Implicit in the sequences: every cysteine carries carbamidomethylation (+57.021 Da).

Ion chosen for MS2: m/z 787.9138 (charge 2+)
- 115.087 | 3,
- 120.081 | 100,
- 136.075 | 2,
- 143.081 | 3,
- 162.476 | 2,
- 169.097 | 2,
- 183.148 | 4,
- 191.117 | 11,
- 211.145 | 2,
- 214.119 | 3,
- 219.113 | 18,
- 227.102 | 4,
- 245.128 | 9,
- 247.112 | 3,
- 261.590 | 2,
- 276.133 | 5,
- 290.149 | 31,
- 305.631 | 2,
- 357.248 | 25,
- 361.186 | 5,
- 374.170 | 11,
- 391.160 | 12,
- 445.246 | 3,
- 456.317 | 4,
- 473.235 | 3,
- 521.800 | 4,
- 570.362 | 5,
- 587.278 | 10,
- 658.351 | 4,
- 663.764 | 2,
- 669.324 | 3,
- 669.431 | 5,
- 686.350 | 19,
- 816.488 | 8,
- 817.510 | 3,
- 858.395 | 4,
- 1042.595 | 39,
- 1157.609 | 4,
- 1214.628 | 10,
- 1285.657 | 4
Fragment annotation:
m/z 115.09: a2
m/z 120.08: F immonium
m/z 143.08: b2
m/z 183.15: PL-CO internal
m/z 191.12: AF-CO internal
m/z 211.15: PL internal
m/z 214.12: VN internal
m/z 219.11: AF internal
m/z 227.10: PE internal
m/z 276.13: FAG internal
m/z 290.15: b3
m/z 357.25: y3
m/z 361.19: b4
m/z 374.17: PEF internal
m/z 391.16: FAGD internal
m/z 456.32: y4
m/z 473.24: PEFV internal
m/z 521.80: y9++
m/z 570.36: y5
m/z 587.28: PEFVN internal
m/z 669.43: y6
m/z 686.35: PEFVNV internal
m/z 816.49: y7
m/z 1042.60: y9
m/z 1157.61: y10
m/z 1214.63: y11
m/z 1285.66: y12
Likeliest peptide: AAFAGDPEFVNVPLK (secure, 99%)
Mods: none; Chemical formula: C74H111N17O21; Theoretical neutral mass: 1573.8140 Da; Precursor error: -0.6 ppm

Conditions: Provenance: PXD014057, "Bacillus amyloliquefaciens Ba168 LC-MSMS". Material from Bacillus amyloliquefaciens was analysed. The sample: strain: Ba168 (CGMCC 6462); material: culture supernatant proteins; medium: inorganic nitrogen medium (glucose, ammonium sulfate); time: 72 h; extract: ammonium sulfate precipitate, tryptic digest. The sample was digested using trypsin. These spectra were measured on Q Exactive.